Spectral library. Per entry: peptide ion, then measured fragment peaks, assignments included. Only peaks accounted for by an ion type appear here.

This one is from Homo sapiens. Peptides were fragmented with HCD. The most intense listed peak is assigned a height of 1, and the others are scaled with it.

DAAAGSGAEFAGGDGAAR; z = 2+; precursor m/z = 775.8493
-----
159.077=0.14 [a2]
175.120=0.24 [y1]
187.072=0.50 [b2]
258.110=1.00 [b3]
315.131=0.10 [DGAA internal]
329.148=0.18 [b4]
374.217=0.42 [y4]
386.171=0.18 [b5]
455.192=0.17 [b6-H2O]
473.200=0.13 [b6]
546.264=0.12 [y6]
583.252=0.10 [b8-H2O]
601.259=0.06 [b8]
603.288=0.77 [y7]
674.325=0.68 [y8]
821.394=0.85 [y9]
950.440=0.64 [y10]
1021.476=0.37 [y11]
1078.495=0.69 [y12]
1165.529=0.43 [y13]
1222.552=0.87 [y14]
1293.582=0.25 [y15]
1364.630=0.10 [y16]
-----
Probability correct: 0.99

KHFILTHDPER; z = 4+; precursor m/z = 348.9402
-----
110.072=0.43 [immonium H]
120.081=0.33 [immonium F]
158.093=0.03 [y1-NH3]
175.119=0.27 [y1]
187.144=0.04 [LT-CO internal]
201.111=0.07 [y3++]
211.119=0.03 [TH-CO internal]
215.139=0.02 [LT internal]
221.103=0.02 [TH-H2O internal]
227.103=0.04 [PE internal]
239.114=0.12 [TH internal]
249.135=0.78 [b2-NH3]
253.093=0.18 [HD internal]
257.139=0.02 [HF-CO internal]
266.161=0.05 [b2]
285.134=0.05 [HF internal]
286.152=0.03 [y2-H2O]
304.162=0.07 [y2]
327.154=0.33 [y5++]
334.187=0.03 [LTH-H2O internal]
352.198=0.03 [LTH internal]
354.140=0.09 [THD internal]
368.672=0.02 [y6-H2O++]
377.678=0.23 [y6++]
383.207=0.03 [y3-H2O]
384.185=0.06 [y3-NH3]
396.203=0.29 [b3-NH3]
401.214=1.00 [y3]
413.229=0.09 [b3]
425.213=0.02 [y7-H2O++]
434.219=0.08 [y7++]
467.225=0.07 [LTHD internal]
509.287=0.06 [b4-NH3]
516.241=0.21 [y4]
653.300=0.09 [y5]
754.347=0.06 [y6]
-----
Probability correct: 0.99